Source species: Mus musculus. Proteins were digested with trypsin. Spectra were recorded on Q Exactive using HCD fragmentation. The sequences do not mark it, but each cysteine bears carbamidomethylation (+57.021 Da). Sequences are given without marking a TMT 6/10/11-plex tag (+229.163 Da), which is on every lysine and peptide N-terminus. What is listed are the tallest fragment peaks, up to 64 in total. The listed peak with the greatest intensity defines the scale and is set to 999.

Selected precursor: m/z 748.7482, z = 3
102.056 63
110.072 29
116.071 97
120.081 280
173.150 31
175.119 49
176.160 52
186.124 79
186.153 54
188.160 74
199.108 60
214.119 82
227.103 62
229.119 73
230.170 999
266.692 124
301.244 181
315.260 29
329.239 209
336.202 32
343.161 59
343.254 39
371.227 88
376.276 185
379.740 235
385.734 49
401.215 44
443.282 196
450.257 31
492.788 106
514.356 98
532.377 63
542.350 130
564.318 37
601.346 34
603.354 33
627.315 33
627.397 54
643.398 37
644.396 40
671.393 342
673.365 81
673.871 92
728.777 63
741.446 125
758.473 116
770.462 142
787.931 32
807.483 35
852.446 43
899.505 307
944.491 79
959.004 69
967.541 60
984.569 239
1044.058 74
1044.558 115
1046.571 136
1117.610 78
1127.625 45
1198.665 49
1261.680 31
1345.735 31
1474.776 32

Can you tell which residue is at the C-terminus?
K, that is, lysine.

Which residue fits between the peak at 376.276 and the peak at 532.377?
Observed difference: 156.101. Matching residue: arginine (R). Residue mass: 156.101.

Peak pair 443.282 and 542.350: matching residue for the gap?
The match is valine (V): gap 99.068, residue mass 99.068.

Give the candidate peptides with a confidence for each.
VNVEVEFAE[Methyl]PEPERK
Est. probability: 0.90
Lower-ranked matches: none in contention

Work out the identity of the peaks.
Imm-E 102.056
Imm-F 120.081
internal NV-CO 186.124
internal PE-CO 199.108
internal NV 214.119
internal PE 227.103
internal VE 229.119
whole tag 230.170
y2++ 266.692
a1 301.244
b1 329.239
internal NVE 343.161
y4-NH3++ 371.227
y1 376.276
y4++ 379.740
b2 443.282
y6++ 492.788
a3 514.356
y2 532.377
b3 542.350
y7++ 564.318
a4 643.398
y3-NH3 644.396
b4 671.393
y9++ 673.365
y9++ iso1 673.871
y4-NH3 741.446
y4 758.473
b5 770.462
b6 899.505
y6-NH3 967.541
y6 984.569
b7 1046.571
b8 1117.610
y7 1127.625
y8 1198.665
y9 1345.735
y10 1474.776